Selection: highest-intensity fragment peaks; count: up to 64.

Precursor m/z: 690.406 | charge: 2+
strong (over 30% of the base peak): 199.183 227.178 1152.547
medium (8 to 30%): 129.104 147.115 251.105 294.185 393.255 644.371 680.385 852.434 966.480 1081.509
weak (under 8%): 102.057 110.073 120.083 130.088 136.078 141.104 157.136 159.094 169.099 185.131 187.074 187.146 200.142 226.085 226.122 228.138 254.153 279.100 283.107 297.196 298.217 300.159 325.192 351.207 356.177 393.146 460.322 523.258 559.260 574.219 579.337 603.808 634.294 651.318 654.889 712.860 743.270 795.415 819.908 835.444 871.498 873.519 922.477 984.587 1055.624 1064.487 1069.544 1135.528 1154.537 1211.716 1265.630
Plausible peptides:
  APGVAINLPGITEK	90%
Theoretical neutral mass: 1378.7820 Da | Share of listed intensity explained: 18% | Bonds covered: 8 of 13 | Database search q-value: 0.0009 | Protein match: Pyruvate kinase (pyk, A0AB35G0F5) | Taxon: Leuconostoc gelidum | Neutral mass: 1378.797 Da | Cleavage: one end was not made by the enzyme | Residues whose order the peaks leave open: N7-L8, P9-E13
Fragment matches:
m/z 102.057: Imm-E
m/z 129.104: y1-H2O
m/z 130.088: y1-NH3
m/z 141.104: a2
m/z 147.115: y1
m/z 169.099: b2
m/z 226.122: b3
m/z 297.196: a4
m/z 325.192: b4
m/z 644.371: y6
m/z 654.889: y13^2+
m/z 871.498: y8
m/z 984.587: y9
m/z 1055.624: y10
m/z 1211.716: y12

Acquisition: Sample conditions: material: bacterial cells; medium: meat simulation medium; time: exponential growth phase. The proteins underwent trypsin digestion. Instrument used: Q Exactive HF-X. Fragmentation used: HCD.